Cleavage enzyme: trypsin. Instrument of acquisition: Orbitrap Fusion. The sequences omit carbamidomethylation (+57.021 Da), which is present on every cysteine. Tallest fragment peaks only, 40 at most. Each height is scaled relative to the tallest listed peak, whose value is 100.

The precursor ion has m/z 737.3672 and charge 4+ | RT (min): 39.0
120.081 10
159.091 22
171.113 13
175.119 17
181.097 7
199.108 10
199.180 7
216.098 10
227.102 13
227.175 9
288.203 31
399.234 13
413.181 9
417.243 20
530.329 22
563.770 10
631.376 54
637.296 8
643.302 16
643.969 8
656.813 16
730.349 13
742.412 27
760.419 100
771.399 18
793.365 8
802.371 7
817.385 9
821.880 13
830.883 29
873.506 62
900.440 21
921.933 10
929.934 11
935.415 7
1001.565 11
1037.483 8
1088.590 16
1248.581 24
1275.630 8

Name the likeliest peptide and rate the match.
RLEKEDEPEWFSGGPTSQLETIELR, 99%

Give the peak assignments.
120.081 imm(F) | 159.091 imm(W) | 171.113 internal PT-CO | 175.119 y(1) | 181.097 internal PT-H2O | 199.108 internal PT | 216.098 internal SQ | 227.102 internal EP | 288.203 y(2) | 399.234 b(3) | 413.181 internal PEW | 417.243 y(3) | 530.329 y(4) | 563.770 b(9)++ | 631.376 y(5) | 656.813 b(10)++ | 730.349 b(11)++ | 742.412 y(6)-H2O | 760.419 y(6) | 771.399 b(6) | 793.365 b(13)-H2O++ | 802.371 b(13)++ | 821.880 b(14)-H2O++ | 830.883 b(14)++ | 873.506 y(7) | 900.440 b(7) | 929.934 b(16)++ | 1001.565 y(8) | 1037.483 b(18)++ | 1088.590 y(9)

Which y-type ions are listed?
y1, y2, y3, y4, y5, y6, y7, y8 and y9.